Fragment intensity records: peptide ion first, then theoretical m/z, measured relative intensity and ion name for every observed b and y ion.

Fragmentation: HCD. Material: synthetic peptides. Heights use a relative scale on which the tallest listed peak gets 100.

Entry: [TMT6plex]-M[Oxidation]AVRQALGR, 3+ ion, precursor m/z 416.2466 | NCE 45
    175.119 100 y1
    232.140 37 y2
    345.224 33 y3
    350.714 4 y6²⁺
    352.210 2 b4²⁺
    377.206 16 b1
    400.248 9 y7²⁺
    416.262 56 y4
    435.767 41 y8²⁺
    448.243 11 b2
    544.320 58 y5
    547.311 2 b3
    870.527 5 y8

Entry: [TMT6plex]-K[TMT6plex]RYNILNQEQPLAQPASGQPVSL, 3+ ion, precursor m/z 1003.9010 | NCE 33
    132.102 2 y1
    219.134 17 y2
    318.202 3 y3
    415.255 64 y4
    510.821 1 b4²⁺
    543.314 3 y5
    567.363 2 b5²⁺
    587.428 2 b1
    623.905 4 b6²⁺
    680.927 6 b7²⁺
    687.367 1 y7
    743.529 1 b2
    744.956 8 b8²⁺
    809.477 33 b9²⁺
    855.457 15 y9
    873.507 86 b10²⁺
    922.033 11 b11²⁺
    978.575 39 b12²⁺
    1014.094 53 b13²⁺
    1020.635 1 b4
    1078.123 100 b14²⁺
    1126.649 2 b15²⁺
    1133.719 2 b5
    1162.168 10 b16²⁺
    1205.684 5 b17²⁺
    1234.195 8 b18²⁺
    1246.804 2 b6
    1298.224 31 b19²⁺
    1360.847 2 b7
    1617.948 2 b9
    1746.006 3 b10

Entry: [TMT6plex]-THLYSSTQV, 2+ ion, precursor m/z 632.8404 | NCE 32
    246.145 38 y2
    331.218 10 b1
    372.716 52 b4²⁺
    416.232 84 b5²⁺
    459.748 35 b6²⁺
    468.277 60 b2
    510.272 15 b7²⁺
    574.301 29 b8²⁺
    581.361 100 b3
    744.424 75 b4
    831.456 61 b5
    918.488 28 b6
    1019.536 23 b7

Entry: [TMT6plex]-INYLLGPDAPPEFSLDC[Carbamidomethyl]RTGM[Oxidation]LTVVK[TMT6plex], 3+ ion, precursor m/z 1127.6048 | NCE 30
    343.254 31 b1
    376.276 38 y1
    457.297 23 b2
    475.344 15 y2
    620.361 31 b3
    675.460 8 y4
    705.394 100 y10²⁺
    733.445 69 b4
    846.529 100 b5
    903.550 54 b6
    936.500 15 y14²⁺
    1098.074 46 y17²⁺
    1115.630 100 b8
    1133.592 100 y18²⁺
    1144.583 8 b18²⁺
    1186.667 46 b9
    1239.632 38 y20²⁺
    1268.143 62 y21²⁺
    1324.685 38 y22²⁺
    1381.227 8 y23²⁺
    1453.735 8 b24²⁺
    1462.759 8 y24²⁺
    1972.026 8 b16

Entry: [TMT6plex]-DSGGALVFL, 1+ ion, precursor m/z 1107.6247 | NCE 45
    279.170 2 y2
    345.197 51 b1
    432.229 18 b2
    489.251 26 b3
    546.272 100 b4
    617.309 77 b5
    730.393 14 b6
    829.462 1 b7

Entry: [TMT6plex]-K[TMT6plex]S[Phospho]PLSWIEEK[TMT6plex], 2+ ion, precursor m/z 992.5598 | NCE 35
    376.276 92 y1
    505.318 61 y2
    587.428 67 b1
    634.361 53 y3
    675.883 3 b7²⁺
    747.445 32 y4
    933.524 29 y5
    964.563 10 b4
    1020.556 32 y6
    1230.693 100 y8
    1350.759 4 b7

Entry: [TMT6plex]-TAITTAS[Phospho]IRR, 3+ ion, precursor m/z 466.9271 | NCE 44
    175.119 62 y1
    222.656 7 y3²⁺
    331.220 29 y2
    402.255 100 b2
    444.304 2 y3
    515.339 33 b3
    616.387 8 b4
    717.434 2 b5

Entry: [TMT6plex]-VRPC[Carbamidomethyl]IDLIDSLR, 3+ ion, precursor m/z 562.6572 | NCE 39
    175.119 52 y1
    243.174 8 b2²⁺
    288.203 5 y2
    291.700 5 b3²⁺
    329.239 3 b1
    371.715 4 b4²⁺
    375.235 95 y3
    428.257 3 b5²⁺
    485.771 97 b6²⁺
    490.262 25 y4
    542.313 30 b7²⁺
    582.393 5 b3
    598.855 16 b8²⁺
    603.346 27 y5
    656.368 100 b9²⁺
    699.884 33 b10²⁺
    716.430 44 y6
    742.423 3 b4
    756.426 7 b11²⁺
    831.457 26 y7
    944.541 8 y8
    970.534 7 b6
    1083.618 5 b7
    1201.625 4 y10
    1311.729 3 b9